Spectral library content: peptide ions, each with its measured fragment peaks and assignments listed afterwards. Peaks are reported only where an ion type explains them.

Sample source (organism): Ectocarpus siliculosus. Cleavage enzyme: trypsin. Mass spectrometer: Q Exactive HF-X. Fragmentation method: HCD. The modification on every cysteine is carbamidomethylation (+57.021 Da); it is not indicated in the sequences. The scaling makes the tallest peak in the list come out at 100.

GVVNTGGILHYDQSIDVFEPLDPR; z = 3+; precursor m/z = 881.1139
183.149=4 <internal PL-CO>
186.123=4 <internal VN-CO>
201.123=5 <internal SI>
211.144=5 <internal PL>
214.118=7 <internal VN>
216.097=4 <internal NT>
227.102=2 <internal EP>
228.134=3 <internal GGI>
229.117=4 <internal ID>
255.145=3 <y2-NH3>
256.166=4 <b3>
272.171=100 <y2>
277.118=2 <internal FE>
326.171=5 <internal PLD>
597.336=19 <y5>
712.349=2 <b14-H2O++>
721.361=4 <b14++>
726.376=10 <y6>
826.407=3 <b16-H2O++>
856.427=2 <y7-NH3>
873.445=17 <y7>
876.435=2 <b17-NH3++>
907.424=2 <y15-NH3++>
949.482=3 <b18-H2O++>
972.498=8 <y8>
1070.508=3 <y9-NH3>
1086.030=3 <y19++>
1087.537=13 <y9>
1136.557=3 <y20++>
1193.598=4 <y21++>
1226.601=3 <b12>
1287.632=3 <y11>
1423.696=2 <b14-H2O>
1441.690=2 <b14>
1513.714=2 <y13-NH3>
1669.798=2 <b16>
Certainty: near certain

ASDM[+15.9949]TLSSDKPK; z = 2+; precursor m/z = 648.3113
129.103=51 <y1-H2O>
130.087=8 <y1-NH3>
131.082=24 <a2>
141.066=6 <b2-H2O>
147.113=25 <y1>
159.077=27 <b2>
215.139=5 <internal TL>
226.155=18 <y2-H2O>
244.166=95 <y2>
249.092=9 <internal M[+15.9949]T>
256.094=21 <b3-H2O>
263.070=16 <internal DM[+15.9949]>
274.104=31 <b3>
331.161=5 <internal SDK>
346.108=9 <internal DM[+15.9949]T-H2O>
350.102=9 <internal SDM[+15.9949]>
357.141=6 <b4-CH4SO>
364.118=10 <internal DM[+15.9949]T>
372.262=30 <y3>
418.193=13 <internal SSDK>
421.139=13 <b4>
458.190=6 <b5-CH4SO>
479.761=11 <y9-CH4SO++>
487.286=8 <y4>
502.759=18 <y9-H2O++>
511.765=30 <y9++>
522.187=13 <b5>
537.280=17 <y10-CH4SO++>
560.272=10 <y10-H2O++>
569.277=27 <y10++>
574.321=32 <y5>
580.794=13 <y11-CH4SO++>
603.787=10 <y11-H2O++>
612.796=30 <y11++>
616.313=60 <p-CH4SO++>
617.261=12 <b6-H2O>
635.268=6 <b6>
639.307=26 <p-H2O++>
639.801=16 <p-NH3++>
643.336=5 <y6-H2O>
661.352=100 <y6>
774.436=55 <y7>
857.469=13 <y8-H2O>
875.484=53 <y8>
1022.511=10 <y9>
1137.541=7 <y10>
Certainty: near certain

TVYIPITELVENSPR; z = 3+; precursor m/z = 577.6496
136.076=32 <imm. Y>
158.093=10 <y1-NH3>
173.129=100 <a2>
175.119=30 <y1>
183.150=34 <internal IP-CO>
185.165=18 <internal LV-CO>
201.124=53 <b2>
203.103=5 <internal TE-CO>
211.145=20 <internal IP>
213.088=4 <internal TE-H2O>
213.161=5 <internal LV>
215.139=7 <internal IT>
229.118=6 <internal VE>
231.099=12 <internal TE>
243.136=4 <internal EL>
249.161=19 <internal YI-CO>
255.146=13 <y2-NH3>
272.172=13 <y2>
277.156=6 <internal YI>
294.182=15 <internal PIT-H2O>
312.191=11 <internal PIT>
344.183=7 <internal ITE>
359.206=11 <y3>
364.187=38 <b3>
441.234=16 <internal PITE>
449.276=4 <a4>
456.222=6 <y4-NH3>
459.259=4 <b4-H2O>
473.248=42 <y4>
477.270=15 <b4>
554.321=12 <internal PITEL>
556.314=3 <b5-H2O>
574.326=8 <b5>
584.278=8 <y5-H2O>
585.262=9 <y5-NH3>
602.291=85 <y5>
618.836=6 <y11-H2O++>
619.332=8 <y11-NH3++>
627.841=9 <y11++>
653.385=4 <internal PITELV>
684.337=6 <y6-NH3>
687.404=4 <b6>
701.359=71 <y6>
770.438=3 <b7-H2O>
797.408=3 <y7-NH3>
814.444=27 <y7>
899.491=4 <b8-H2O>
917.491=7 <b8>
943.484=15 <y8>
1027.500=3 <y9-NH3>
1044.533=30 <y9>
1157.607=3 <y10>
1254.670=10 <y11>
Certainty: near certain

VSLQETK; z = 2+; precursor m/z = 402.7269
72.081=100 <imm. V>
84.045=14 <imm. E-H2O>
84.081=24 <imm. K-NH3>
86.097=95 <imm. L/I>
101.072=8 <imm. Q>
101.107=3 <imm. K>
102.055=43 <imm. E>
129.102=30 <y1-H2O>
130.087=12 <y1-NH3>
147.113=36 <y1>
159.113=28 <a2>
169.097=15 <b2-H2O>
187.108=16 <b2>
248.161=11 <y2>
359.192=5 <y3-H2O>
377.205=5 <y3>
488.236=9 <y4-NH3>
505.260=8 <y4>
618.347=15 <y5>
705.377=23 <y6>
Certainty: near certain